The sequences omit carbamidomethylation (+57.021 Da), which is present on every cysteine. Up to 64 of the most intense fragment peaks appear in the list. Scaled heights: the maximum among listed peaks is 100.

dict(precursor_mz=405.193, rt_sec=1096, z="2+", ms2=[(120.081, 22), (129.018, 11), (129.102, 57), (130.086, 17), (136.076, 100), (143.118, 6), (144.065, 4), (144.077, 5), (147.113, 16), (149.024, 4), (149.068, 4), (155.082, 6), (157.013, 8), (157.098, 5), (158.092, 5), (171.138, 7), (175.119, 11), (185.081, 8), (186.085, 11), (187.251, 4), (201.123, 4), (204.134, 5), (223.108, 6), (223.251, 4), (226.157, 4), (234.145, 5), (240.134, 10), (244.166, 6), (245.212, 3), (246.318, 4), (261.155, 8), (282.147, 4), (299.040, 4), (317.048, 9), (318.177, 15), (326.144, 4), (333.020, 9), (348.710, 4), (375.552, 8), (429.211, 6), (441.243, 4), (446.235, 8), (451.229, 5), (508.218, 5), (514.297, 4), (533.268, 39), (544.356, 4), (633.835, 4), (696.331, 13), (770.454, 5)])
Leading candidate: (ac)-AYSQGGGK - 0.99
Modified residues: acetylation on the N-terminus
Chemical formula: C34H52N10O13
Matched intensity: 54%
Source protein: Histone deacetylase 2 (HDAC2, Q92769)
Protein positions: 2-9
Species: Homo sapiens
Observed mass: 808.371 Da
Residues whose order the peaks leave open: none
Annotated peaks: 129.102 -> y_1-H2O; 130.086 -> y_1-NH3; 136.076 -> imm Y; 147.113 -> y_1; 204.134 -> y_2; 261.155 -> y_3; 318.177 -> y_4; 429.211 -> y_5-NH3; 446.235 -> y_5; 533.268 -> y_6; 696.331 -> y_7

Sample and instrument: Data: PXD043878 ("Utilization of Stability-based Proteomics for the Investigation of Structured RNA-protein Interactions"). Source organism: Homo sapiens. Recorded for this sample: strain: LNCaP; material: nuclear lysate. Digest: trypsin. Tandem mass spectra were obtained on Orbitrap Exploris 480 by means of HCD fragmentation.